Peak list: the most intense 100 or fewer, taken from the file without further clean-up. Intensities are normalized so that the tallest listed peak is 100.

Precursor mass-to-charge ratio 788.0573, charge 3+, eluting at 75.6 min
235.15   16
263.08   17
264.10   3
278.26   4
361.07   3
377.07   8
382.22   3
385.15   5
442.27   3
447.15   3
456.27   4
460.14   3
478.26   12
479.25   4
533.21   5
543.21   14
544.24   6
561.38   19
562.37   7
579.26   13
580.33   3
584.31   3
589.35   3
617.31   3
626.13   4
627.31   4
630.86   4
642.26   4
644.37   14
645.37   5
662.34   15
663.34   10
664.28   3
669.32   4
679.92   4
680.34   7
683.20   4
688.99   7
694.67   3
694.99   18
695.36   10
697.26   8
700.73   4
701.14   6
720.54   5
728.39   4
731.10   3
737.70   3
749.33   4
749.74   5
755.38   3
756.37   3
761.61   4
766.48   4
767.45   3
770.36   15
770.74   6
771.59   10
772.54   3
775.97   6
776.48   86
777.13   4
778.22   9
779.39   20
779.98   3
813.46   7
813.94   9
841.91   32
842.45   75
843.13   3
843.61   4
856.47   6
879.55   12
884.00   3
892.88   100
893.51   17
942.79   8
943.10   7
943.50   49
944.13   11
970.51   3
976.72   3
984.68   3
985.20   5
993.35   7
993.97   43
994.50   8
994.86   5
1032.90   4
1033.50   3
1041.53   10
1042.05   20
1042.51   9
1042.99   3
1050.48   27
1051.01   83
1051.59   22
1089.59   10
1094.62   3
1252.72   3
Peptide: VYNTTTGAC(+57.02)QAILIGHEGEISK
Probability correct: 0.99
Runners-up: none
PTMs: carbamidomethylation on C9; Elemental formula: C101H164N28O35S; Calculated monoisotopic mass: 2361.1635 Da; Matched intensity: 40%; Cleavages seen: 12 of 21; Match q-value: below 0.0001; From protein: Dynein assembly factor with WD repeat domains 1 (AB1Y20_016701, A0AB34IC54); Protein's organism: Prymnesium parvum; Order taken from the database: V1-Y2, C9-L13, G15-H16, E19-K22
Ions assigned: y5 = 533.21, y6 = 662.34, y8 = 856.47, y14++ = 778.22, y15++ = 813.46, y16++ = 841.91, y17++ = 892.88, y18++ = 943.10, y19++ = 993.97, y20++ = 1051.01, b2 = 263.08, b3 = 377.07, b4 = 478.26, b5 = 579.26, b6 = 680.34, b13++ = 697.26, b18++ = 944.13, y6-H2O = 644.37, y20-H2O++ = 1041.53, b5-H2O = 561.38, a2 = 235.15, b4 iso1 = 479.25, b5-H2O iso1 = 562.37, b5 iso1 = 580.33

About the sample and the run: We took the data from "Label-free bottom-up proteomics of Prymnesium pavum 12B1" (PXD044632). The analysed material came from Prymnesium parvum. The sample: strain: 12B1; material: lyophilized cell pellet; extract: tryptic peptides (urea/SDS lysate). enzyme=trypsin. The fragmentation method was CID, and the measurements were made on Orbitrap Fusion. Expect fragment mass errors of up to 0.5 m/z.